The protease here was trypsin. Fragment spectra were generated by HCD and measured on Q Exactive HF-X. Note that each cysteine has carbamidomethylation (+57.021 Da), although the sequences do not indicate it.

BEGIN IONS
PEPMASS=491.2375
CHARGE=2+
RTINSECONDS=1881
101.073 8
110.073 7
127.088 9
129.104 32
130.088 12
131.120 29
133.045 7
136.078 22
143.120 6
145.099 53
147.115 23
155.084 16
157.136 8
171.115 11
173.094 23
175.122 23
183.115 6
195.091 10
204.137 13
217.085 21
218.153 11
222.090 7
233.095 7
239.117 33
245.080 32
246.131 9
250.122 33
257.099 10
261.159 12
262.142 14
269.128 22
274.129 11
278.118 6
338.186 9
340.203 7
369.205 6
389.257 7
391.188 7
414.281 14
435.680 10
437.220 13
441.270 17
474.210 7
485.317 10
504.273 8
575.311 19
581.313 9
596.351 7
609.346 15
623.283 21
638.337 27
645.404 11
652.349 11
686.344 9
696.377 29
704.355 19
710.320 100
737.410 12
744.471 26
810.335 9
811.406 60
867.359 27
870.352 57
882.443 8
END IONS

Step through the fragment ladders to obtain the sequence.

The precursor, m/z 491.2375 with charge state 2+, has neutral mass 980.460 Da.

Reading from the C-terminal end, the y series starts at water plus a proton (19.018):
y1 147.115: +128.097 = K
y2 262.142: +115.027 = D
y3 391.188: +129.046 = E
y4 504.273: +113.085 = L/I
y5 575.311: +71.038 = A
y6 704.355: +129.044 = E
From: last y ion; to: whole peptide (MH+); difference: 277.11 = a gap that may be N + Y (this step gives no order)

The steps fix [gap 277.11]EALEDK, where a mass stands for residues that they leave open. Mass does not tell L from I, so L stands for either.

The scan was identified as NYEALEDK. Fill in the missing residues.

277.11: NY, 277.106 by calculation
Whole peptide: calculated 980.445 Da, measured 980.460.

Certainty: confident
Fragment matches: 147.115: y1 | 262.142: y2 | 391.188: y3 | 504.273: y4 | 575.311: y5 | 704.355: y6 | 278.118: b2 | 129.104: y1-H2O | 130.088: y1-NH3 | 686.344: y6-H2O | 250.122: a2 | 136.078: Y immonium